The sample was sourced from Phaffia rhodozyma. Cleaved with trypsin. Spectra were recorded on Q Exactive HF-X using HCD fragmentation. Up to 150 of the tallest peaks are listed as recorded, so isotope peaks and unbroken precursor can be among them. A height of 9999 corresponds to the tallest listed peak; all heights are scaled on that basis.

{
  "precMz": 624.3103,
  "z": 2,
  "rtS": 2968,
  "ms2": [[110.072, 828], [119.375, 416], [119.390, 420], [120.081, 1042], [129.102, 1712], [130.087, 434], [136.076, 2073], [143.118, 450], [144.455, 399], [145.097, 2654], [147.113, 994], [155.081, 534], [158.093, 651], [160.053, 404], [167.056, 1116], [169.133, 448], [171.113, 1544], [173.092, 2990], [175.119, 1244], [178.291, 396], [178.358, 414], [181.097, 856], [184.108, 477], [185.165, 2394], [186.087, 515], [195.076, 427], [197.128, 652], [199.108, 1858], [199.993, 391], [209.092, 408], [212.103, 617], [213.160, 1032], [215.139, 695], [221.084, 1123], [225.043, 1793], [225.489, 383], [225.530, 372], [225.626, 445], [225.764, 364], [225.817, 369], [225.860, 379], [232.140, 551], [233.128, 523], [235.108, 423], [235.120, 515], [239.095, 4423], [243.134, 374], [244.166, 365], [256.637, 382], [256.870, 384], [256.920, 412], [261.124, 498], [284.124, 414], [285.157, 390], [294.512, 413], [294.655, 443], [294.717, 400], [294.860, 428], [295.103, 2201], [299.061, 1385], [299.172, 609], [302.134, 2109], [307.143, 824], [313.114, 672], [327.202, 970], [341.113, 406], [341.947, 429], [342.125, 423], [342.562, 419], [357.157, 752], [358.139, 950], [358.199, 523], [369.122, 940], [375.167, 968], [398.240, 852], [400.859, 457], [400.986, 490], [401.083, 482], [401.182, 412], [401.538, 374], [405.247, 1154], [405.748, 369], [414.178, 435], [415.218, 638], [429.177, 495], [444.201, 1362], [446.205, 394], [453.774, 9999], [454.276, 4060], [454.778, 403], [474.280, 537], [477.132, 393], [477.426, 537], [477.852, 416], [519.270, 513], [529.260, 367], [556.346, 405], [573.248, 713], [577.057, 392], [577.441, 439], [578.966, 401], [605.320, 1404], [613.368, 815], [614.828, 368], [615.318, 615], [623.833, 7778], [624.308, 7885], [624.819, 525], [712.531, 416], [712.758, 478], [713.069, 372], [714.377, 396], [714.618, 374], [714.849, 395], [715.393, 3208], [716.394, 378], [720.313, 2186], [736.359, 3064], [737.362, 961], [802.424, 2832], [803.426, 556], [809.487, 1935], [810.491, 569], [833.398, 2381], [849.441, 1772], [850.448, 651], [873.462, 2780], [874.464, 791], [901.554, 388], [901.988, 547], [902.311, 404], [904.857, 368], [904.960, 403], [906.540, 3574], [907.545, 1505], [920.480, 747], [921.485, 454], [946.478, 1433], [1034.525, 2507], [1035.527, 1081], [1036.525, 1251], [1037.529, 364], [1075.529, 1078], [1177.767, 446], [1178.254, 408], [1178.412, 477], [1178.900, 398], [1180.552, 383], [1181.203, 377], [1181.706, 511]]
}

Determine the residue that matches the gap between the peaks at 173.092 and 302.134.
Observed 129.042, residue mass 129.043, matched to glutamate (E).

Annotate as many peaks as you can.
Imm-H at 110.072; Imm-F at 120.081; y1-H2O at 129.102; y1-NH3 at 130.087; a2 at 145.097; y1 at 147.113; b2-H2O at 155.081; b2 at 173.092; b3-H2O at 284.124; b3 at 302.134; y2 at 307.143; b4 at 415.218; y3 at 444.201; y8-H2O++ at 529.260; y4 at 573.248; precursor++ at 624.308; y5 at 720.313; y6 at 833.398; y7 at 946.478; y8 at 1075.529

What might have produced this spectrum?
1. TAELLFEHC(cam)K (prob. 0.99)

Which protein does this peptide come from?
Phosphoglycerate mutase (A0A0F7SWD0), residues 73 to 82.

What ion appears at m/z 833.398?
The ion observed at m/z 833.398 is y6. It represents the last 6 residues (LFEHCK), charge 1+.

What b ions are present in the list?
b2, b3 and b4.

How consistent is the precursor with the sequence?
From the calculated m/z, 624.3081, an error of +3.6 ppm follows.